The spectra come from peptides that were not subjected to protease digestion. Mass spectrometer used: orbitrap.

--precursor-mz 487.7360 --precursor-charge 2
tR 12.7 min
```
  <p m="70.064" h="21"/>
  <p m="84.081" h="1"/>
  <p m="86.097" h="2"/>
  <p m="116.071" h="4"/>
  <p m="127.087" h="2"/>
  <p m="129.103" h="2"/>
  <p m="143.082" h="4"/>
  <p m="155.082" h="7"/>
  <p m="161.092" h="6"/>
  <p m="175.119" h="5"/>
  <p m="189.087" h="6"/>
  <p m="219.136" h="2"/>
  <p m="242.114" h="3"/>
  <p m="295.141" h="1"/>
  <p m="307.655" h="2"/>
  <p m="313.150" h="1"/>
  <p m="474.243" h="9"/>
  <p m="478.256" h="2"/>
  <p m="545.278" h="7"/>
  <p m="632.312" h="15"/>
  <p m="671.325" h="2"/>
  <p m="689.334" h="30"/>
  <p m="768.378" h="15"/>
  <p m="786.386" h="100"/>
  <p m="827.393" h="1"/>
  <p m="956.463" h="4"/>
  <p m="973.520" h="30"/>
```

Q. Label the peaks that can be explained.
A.
- 70.064: immonium P
- 127.087: int. PG-CO
- 155.082: int. PG
- 161.092: a2
- 175.119: y1
- 189.087: b2
- 242.114: int. PGS
- 307.655: y6-H2O++
- 313.150: int. PGSA
- 474.243: y4
- 545.278: y5
- 632.312: y6
- 671.325: y7-H2O
- 689.334: y7
- 768.378: y8-H2O
- 786.386: y8

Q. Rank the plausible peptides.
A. STPGSAGNQR, probability 0.99

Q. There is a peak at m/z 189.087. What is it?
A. m/z 189.087, ion b2, the first 2 residues (ST), charge 1+.

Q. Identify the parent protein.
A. SHC-transforming protein 4 (SHC4, Q6S5L8), residues 473 to 482.

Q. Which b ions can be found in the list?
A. b2.

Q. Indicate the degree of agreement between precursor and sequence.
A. The theoretical value, m/z 487.7361, yields a relative error of -0.3 ppm.